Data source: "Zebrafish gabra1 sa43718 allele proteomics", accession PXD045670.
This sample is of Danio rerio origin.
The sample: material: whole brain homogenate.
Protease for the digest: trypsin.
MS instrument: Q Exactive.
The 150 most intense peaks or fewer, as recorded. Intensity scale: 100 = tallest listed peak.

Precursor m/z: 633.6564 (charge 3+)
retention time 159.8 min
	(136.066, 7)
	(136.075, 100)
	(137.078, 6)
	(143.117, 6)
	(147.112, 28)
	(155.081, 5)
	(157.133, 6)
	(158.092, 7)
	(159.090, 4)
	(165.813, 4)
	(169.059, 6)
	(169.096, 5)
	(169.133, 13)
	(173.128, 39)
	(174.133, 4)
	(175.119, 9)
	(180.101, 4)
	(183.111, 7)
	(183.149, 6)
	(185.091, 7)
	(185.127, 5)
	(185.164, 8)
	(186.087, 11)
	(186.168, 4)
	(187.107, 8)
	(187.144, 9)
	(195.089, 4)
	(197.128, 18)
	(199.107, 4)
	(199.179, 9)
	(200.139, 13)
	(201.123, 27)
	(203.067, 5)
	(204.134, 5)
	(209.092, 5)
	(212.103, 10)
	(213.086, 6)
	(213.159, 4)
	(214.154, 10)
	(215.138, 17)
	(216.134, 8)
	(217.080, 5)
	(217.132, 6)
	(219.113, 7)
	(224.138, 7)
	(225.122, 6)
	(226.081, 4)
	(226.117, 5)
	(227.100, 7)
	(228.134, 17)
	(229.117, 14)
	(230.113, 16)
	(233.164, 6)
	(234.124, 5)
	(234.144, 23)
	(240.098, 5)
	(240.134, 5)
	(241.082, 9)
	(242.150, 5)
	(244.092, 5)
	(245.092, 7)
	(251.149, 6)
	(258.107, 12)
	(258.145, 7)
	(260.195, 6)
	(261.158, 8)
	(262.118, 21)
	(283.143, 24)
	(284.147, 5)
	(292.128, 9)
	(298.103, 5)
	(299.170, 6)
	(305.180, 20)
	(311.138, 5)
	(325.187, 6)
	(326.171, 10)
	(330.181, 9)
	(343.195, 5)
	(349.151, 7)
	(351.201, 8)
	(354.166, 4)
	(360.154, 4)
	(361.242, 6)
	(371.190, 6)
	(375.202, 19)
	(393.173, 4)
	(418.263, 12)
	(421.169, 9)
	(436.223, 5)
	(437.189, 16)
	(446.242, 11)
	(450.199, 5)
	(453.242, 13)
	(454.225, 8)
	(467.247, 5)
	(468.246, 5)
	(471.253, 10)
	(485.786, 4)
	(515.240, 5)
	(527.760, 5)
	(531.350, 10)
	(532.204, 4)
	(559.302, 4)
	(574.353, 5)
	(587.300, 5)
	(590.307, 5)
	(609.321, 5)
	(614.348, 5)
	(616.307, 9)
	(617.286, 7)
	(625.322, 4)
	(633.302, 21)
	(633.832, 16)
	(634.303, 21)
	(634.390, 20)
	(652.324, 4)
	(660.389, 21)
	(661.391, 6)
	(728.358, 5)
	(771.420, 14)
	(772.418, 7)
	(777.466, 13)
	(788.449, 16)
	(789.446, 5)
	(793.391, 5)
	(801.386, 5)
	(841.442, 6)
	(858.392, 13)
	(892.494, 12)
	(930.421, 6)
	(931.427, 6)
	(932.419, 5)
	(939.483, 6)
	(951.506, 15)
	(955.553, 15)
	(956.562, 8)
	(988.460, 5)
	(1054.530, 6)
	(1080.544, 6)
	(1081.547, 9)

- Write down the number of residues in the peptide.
  16 residues long.

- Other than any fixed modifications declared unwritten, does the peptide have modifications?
  Modifications to report: none.

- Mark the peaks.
  y1 +K: 147.112
y2 +S: 234.144
y3 +A: 305.180
y4 +L: 418.263
y5 +L: 531.350
y6 +E: 660.389
y7 +Q: 788.449
y8 +Y: 951.506
y9 +E: 1080.544
b2 +QI: 242.150
b3 +T: 343.195
b4 +Q: 471.253
y2-H2O: 216.134
y4-NH3^2: 201.123
y7-NH3: 771.420
y8-H2O^2: 467.247
b2-H2O: 224.138
b2-NH3: 225.122
b3-H2O: 325.187
b3-NH3: 326.171
b4-H2O: 453.242
b4-NH3: 454.225
b5-H2O: 616.307
b5-NH3: 617.286
b7-H2O: 801.386
b8-H2O: 930.421
a2: 214.154
int(QYG): 349.151
int(QEL): 371.190
int(TQY): 393.173
int(QEY): 421.169
int(TQYG): 450.199
imm Y: 136.075
imm Y isotope: 137.078
y6 isotope: 661.391
y7-NH3 isotope: 772.418
y7 isotope: 789.446
b8-H2O isotope: 931.427

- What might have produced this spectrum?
  QITQYGQEYQELLASK
How sure: confident
Competing matches: n/a

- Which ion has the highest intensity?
  m/z 136.075 = imm Y; the immonium ion of tyrosine.